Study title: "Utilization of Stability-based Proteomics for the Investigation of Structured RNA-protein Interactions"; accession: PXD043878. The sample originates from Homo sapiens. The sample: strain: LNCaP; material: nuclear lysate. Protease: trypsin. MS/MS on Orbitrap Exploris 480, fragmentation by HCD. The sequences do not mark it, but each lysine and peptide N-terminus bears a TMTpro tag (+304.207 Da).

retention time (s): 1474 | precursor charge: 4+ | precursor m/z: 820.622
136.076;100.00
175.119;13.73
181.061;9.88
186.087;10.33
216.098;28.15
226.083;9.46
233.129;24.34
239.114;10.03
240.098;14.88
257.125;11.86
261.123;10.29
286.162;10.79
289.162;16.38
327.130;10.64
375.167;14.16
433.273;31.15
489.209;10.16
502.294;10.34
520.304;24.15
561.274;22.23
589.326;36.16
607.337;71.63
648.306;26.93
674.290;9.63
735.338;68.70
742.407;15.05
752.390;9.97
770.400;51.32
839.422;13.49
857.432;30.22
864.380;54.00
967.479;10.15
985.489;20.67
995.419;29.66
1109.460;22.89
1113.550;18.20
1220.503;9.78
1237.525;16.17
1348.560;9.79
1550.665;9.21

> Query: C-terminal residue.
Arginine, i.e. R.

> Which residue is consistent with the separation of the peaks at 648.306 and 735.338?
Here the gap is 87.032, a match for serine (S) with its residue mass of 87.032.

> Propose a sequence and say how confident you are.
QSSYSQQPYNNQGQQQNMESSGSQGGR (confidence 99%)

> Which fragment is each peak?
136.076 [imm(Y)], 175.119 [y1], 186.087 [int(QG)], 216.098 [int(SQ)], 233.129 [int(PY-CO)], 257.125 [int(QQ)], 261.123 [int(PY)], 289.162 [y3], 375.167 [int(PYN)], 433.273 [b1], 489.209 [y10-H2O(2+)], 502.294 [b2-H2O], 520.304 [b2], 561.274 [y6], 589.326 [b3-H2O], 607.337 [b3], 648.306 [y7], 674.290 [y13-H2O(2+)], 735.338 [y8], 742.407 [a4], 752.390 [b4-H2O], 770.400 [b4], 839.422 [b5-H2O], 857.432 [b5], 864.380 [y9], 967.479 [b6-H2O], 985.489 [b6], 995.419 [y10], 1109.460 [y11], 1113.550 [b7], 1220.503 [y12-NH3], 1237.525 [y12], 1348.560 [y13-NH3], 1550.665 [y15]